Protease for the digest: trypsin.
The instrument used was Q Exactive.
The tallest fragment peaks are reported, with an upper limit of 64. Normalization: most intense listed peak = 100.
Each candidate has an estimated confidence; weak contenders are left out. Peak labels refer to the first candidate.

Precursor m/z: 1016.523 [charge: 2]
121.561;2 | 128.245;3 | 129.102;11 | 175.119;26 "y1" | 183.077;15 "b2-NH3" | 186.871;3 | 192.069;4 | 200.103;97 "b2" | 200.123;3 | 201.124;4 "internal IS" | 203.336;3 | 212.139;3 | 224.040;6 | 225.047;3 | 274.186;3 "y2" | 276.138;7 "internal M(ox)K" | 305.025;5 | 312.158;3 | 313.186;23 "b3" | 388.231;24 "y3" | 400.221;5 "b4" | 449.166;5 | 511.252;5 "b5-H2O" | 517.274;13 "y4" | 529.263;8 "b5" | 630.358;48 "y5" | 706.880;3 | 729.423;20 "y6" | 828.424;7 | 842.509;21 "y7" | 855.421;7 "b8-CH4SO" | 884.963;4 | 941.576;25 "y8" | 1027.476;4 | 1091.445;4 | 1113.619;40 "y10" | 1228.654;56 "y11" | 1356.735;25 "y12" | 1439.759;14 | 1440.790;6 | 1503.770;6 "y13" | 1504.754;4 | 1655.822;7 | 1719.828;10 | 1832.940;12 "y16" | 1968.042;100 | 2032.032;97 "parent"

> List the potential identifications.
AQISEM(ox)KDGDVLVLENVR
Confidence: 0.99

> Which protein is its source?
Phosphoglycerate kinase (pgk, P40924), residues 101 to 118.

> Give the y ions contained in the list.
y1, y2, y3, y4, y5, y6, y7, y8, y10, y11, y12, y13 and y16.